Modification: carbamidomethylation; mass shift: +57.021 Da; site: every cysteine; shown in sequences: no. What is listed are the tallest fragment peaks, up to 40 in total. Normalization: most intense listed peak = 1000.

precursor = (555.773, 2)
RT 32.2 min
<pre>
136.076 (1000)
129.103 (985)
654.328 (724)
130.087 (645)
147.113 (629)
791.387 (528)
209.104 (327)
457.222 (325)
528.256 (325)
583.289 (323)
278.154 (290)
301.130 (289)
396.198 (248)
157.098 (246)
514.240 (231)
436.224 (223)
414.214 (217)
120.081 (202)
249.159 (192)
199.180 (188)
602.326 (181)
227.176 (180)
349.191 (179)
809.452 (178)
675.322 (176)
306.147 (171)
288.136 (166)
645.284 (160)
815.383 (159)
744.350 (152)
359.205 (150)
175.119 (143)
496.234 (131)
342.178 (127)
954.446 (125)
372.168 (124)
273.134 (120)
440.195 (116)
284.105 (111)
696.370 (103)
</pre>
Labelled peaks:
ion	m/z
imm Y	136.076
a1	129.103
y6	654.328
y1-NH3	130.087
y1	147.113
y7	791.387
int. HA	209.104
b3	457.222
b4	528.256
y5	583.289
y2	278.154
int. YH	301.130
y7^2	396.198
b1	157.098
y4	436.224
imm F	120.081
y3	349.191
b5	675.322
int. AFS	306.147
int. AFS-H2O	288.136
b7-H2O	815.383
b6-H2O	744.350
y8	954.446
int. YHA	372.168
int. YH-CO	273.134
Rank 1: (+43.01)-LYHAFSAMK, 0.90
Mods: carbamylation on the N-terminus | Molecular formula: C51H75N13O13S | Share of listed intensity explained: 78% | Backbone bonds with an ion: 8 of 8 | Source protein: Plasma protease C1 inhibitor (SERPING1, P05155) | Measured neutral mass: 1109.531 Da

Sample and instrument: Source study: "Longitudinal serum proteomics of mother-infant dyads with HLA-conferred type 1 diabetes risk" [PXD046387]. This one is from Homo sapiens. Recorded for this sample: material: serum; clinical group: HLA-conferred type 1 diabetes risk. Digestion of the proteins employed trypsin. The instrument was Q Exactive HF, and the fragmentation method was HCD.